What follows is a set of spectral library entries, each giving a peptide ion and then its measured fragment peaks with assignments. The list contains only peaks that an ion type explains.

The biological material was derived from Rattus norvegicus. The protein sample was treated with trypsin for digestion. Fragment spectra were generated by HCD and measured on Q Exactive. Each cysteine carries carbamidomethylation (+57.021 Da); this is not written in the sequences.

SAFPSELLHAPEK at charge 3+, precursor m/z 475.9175
147.112 69 y1
159.077 72 b2
258.144 19 y2-H2O
296.125 22 PSE-H2O internal
314.135 31 PSE internal
373.208 100 y3
427.218 27 y4-NH3
444.244 49 y4
560.804 20 y10²⁺
581.299 40 y5
694.380 21 y6
936.506 27 y8
1023.547 52 y9
Probability correct: 99%